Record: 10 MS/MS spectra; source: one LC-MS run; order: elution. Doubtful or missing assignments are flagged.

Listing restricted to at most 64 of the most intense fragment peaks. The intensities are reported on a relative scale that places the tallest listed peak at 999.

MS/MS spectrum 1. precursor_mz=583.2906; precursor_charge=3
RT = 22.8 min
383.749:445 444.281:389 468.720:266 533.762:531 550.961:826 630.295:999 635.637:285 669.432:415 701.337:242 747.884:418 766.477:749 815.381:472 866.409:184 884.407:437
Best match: RVGMADANS(ph)PPKPLSK
Certainty: 90%
Theoretical neutral mass: 1746.8488 Da; Mass error: +0.7 ppm; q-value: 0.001
Identified fragments:
383.749 → y7 2+
444.281 → y4
630.295 → b6
669.432 → y6
701.337 → b7
766.477 → y7
815.381 → b8
884.407 → b9-H3PO4

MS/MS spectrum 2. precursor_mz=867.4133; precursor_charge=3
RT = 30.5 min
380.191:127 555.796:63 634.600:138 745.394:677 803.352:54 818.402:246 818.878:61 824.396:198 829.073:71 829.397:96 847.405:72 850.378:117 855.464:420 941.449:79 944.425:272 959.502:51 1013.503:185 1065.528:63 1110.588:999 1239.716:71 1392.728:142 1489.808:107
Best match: PS(ph)PPTQHTGQPPGQPSAPSQLSAPR
Certainty: 45%
Lower-ranked matches: PSPPT(ph)QHTGQPPGQPSAPSQLSAPR (5%); PSPPTQHT(ph)GQPPGQPSAPSQLSAPR (5%)
Positional isomers that this scan does not fully resolve.
Identified fragments for the first candidate:
380.191 → GQPP internal
555.796 → y11 2+
745.394 → y15 2+
824.396 → b17-H3PO4 2+
855.464 → y8
1110.588 → y11
1392.728 → y14

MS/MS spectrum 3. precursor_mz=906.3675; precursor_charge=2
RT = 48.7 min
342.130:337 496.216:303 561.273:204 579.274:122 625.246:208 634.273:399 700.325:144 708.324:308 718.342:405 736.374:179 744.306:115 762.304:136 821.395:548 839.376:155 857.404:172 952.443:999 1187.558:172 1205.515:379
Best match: SFSKEELMSSDLEET(ph)
Certainty: 30%
Lower-ranked matches: SFSKEELMSS(ph)DLEET (30%); SFSKEELMS(ph)SDLEET (25%)
Positional isomers that this scan does not fully resolve.
Identified fragments for the first candidate:
561.273 → b5-H2O
579.274 → b5
708.324 → b6
762.304 → y7-H3PO4
821.395 → b7
952.443 → b8

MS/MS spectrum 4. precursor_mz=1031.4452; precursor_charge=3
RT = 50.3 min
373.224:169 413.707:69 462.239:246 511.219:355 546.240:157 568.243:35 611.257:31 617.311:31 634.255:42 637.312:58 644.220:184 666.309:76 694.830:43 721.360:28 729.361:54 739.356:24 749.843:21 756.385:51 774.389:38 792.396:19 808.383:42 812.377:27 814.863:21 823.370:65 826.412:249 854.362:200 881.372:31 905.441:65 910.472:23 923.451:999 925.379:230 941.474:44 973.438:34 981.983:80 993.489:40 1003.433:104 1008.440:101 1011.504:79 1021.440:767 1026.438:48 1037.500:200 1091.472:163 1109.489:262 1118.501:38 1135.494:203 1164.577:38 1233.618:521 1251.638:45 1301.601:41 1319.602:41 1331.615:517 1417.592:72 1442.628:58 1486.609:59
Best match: HGGS(ph)PQPLATT(ph)PLSQEPVNPPSEAS(ph)PTR
Certainty: 70%
Lower-ranked matches: HGGS(ph)PQPLAT(ph)TPLSQEPVNPPSEAS(ph)PTR (10%)
Positional isomers that this scan does not fully resolve.
Identified fragments for the first candidate:
373.224 → y3
413.707 → y8-H3PO4 2+
462.239 → y9-H3PO4 2+
511.219 → y9 2+
546.240 → b6-H3PO4
568.243 → y10 2+
611.257 → y5
617.311 → y12-H3PO4 2+
644.220 → b6
666.309 → y12 2+
729.361 → y7-H3PO4
756.385 → b8-H3PO4
826.412 → y8-H3PO4
854.362 → b8
881.372 → b16 2+
923.451 → y9-H3PO4
925.379 → b9
1003.433 → y9-H2O
1008.440 → b10-H2O
1021.440 → y9
1026.438 → b10
1037.500 → y10-H3PO4
1109.489 → b11-H3PO4
1135.494 → y10
1233.618 → y12-H3PO4
1319.602 → b13-H3PO4
1331.615 → y12
1417.592 → b13
1442.628 → y13-H2O
1486.609 → b14-H2O

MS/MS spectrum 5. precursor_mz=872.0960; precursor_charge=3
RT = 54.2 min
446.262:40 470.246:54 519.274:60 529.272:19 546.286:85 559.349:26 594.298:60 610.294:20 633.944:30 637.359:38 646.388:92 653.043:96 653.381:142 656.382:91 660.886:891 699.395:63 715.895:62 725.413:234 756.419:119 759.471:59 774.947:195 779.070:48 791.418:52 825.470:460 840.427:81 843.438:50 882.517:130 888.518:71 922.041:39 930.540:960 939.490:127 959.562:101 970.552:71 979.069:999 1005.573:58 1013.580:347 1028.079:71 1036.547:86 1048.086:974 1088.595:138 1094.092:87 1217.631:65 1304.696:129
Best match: SGGEC(cam)S(ph)PPLTVEPPVRPLSATLNR
Certainty: 90%
Theoretical neutral mass: 2613.2622 Da; Mass error: +1.5 ppm
Identified fragments:
637.359 → PPLTVE internal
660.886 → y12 2+
725.413 → y13 2+
774.947 → y14 2+
825.470 → y15 2+
930.540 → y17 2+
970.552 → y18-NH3 2+
979.069 → y18 2+
1013.580 → y19-H3PO4 2+

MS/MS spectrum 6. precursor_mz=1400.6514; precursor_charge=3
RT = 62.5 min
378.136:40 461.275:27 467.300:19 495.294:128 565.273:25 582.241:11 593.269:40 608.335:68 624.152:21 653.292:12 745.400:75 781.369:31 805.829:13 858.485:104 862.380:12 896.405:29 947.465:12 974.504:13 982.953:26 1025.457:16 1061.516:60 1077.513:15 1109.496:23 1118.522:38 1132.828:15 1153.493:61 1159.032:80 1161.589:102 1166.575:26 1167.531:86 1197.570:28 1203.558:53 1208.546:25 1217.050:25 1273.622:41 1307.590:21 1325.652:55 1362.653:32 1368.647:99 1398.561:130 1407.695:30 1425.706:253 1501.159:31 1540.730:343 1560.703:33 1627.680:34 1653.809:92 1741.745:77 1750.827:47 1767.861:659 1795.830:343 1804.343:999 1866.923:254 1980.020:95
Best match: SKS(ph)PLPPEEEAKDEEEDQTLVNLDTYTSDLHFQVSK via the M+1 peak
Certainty: 55%
Lower-ranked matches: S(ph)KSPLPPEEEAKDEEEDQTLVNLDTYTSDLHFQVSK via the M+1 peak (35%)
Positional isomers that this scan does not fully resolve.
Identified fragments for the first candidate:
461.275 → y4
495.294 → b5-H3PO4
565.273 → a5
582.241 → PPEEE internal
593.269 → b5
608.335 → y5
745.400 → y6
858.485 → y7
1161.589 → y10
1407.695 → y12-H2O
1425.706 → y12
1540.730 → y13
1653.809 → y14
1750.827 → y15-NH3
1767.861 → y15
1866.923 → y16
1980.020 → y17

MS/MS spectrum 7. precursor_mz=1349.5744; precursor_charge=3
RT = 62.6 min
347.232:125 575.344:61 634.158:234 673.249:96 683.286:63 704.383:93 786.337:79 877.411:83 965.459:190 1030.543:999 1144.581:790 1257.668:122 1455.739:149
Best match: MAVES(ph)PSDSAENGQQIM(ox)DEPMGEEEINPQTEEVSIK via the M+2 peak
Certainty: 25%
Lower-ranked matches: M(ox)AVES(ph)PSDSAENGQQIMDEPMGEEEINPQTEEVSIK via the M+2 peak (20%); M(ox)AVES(ph)PSDSAEN(deam)GQQIMDEPMGEEEINPQTEEVSIK via the M+1 peak (5%)
Identified fragments for the first candidate:
347.232 → y3
575.344 → y5
673.249 → PMGEEE internal
704.383 → y6
965.459 → y17 2+
1030.543 → y9
1144.581 → y10
1257.668 → y11

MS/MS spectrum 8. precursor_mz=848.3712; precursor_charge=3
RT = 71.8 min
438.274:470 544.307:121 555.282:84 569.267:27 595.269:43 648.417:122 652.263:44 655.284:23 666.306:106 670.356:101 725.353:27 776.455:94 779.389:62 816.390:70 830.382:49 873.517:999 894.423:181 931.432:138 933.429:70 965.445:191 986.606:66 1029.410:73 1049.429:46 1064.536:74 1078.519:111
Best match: PIGPDDAIDALSSDFTC(cam)GS(ph)PTAAGK
Certainty: 85%
Theoretical neutral mass: 2542.0935 Da; Mass error: -0.7 ppm
Identified fragments:
544.307 → y6
595.269 → b6
666.306 → b7
670.356 → y8-H3PO4
779.389 → b8
830.382 → y9-H3PO4
894.423 → b9
931.432 → y10-H3PO4
965.445 → b10
1029.410 → y10
1078.519 → b11

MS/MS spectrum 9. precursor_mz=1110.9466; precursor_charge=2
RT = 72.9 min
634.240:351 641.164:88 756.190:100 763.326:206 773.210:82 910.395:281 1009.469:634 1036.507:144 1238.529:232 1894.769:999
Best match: KGGEFDEFVNDDT(ph)DDDLPI
Certainty: 90%
Theoretical neutral mass: 2219.8784 Da; Mass error: +0.1 ppm; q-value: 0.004
Identified fragments:
763.326 → b7
910.395 → b8
1009.469 → b9
1238.529 → b11
1894.769 → b17-H3PO4

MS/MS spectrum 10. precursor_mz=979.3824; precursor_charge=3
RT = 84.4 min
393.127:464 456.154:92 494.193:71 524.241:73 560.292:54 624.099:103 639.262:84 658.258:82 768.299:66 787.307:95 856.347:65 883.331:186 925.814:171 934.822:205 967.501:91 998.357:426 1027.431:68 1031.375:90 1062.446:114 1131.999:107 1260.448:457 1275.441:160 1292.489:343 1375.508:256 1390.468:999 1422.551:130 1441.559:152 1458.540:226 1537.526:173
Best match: S(ph)PQPPAEEDEDDFDDTLVAIDTYNC(cam)
Certainty: 90%
Theoretical neutral mass: 2935.1267 Da; Mass error: -0.4 ppm; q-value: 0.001
Identified fragments:
456.154 → y3
639.262 → PPAEED internal
658.258 → b6
787.307 → b7
856.347 → y7
1031.375 → b9
1062.446 → b10-H3PO4
1275.441 → b11
1292.489 → b12-H3PO4
1390.468 → b12
1537.526 → b13

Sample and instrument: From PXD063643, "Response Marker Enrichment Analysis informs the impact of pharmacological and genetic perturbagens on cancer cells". The sample was obtained from Homo sapiens. Recorded for this sample: strain: MV4-11; material: acute myeloid leukaemia cell line cells; health: acute myeloid leukaemia; treatment: cytarabine; dose: 2 µM; time: 24 h; extract: phosphopeptide enrichment (TiO2). Protease for the digest: trypsin. Mass spectrometer used: Q Exactive.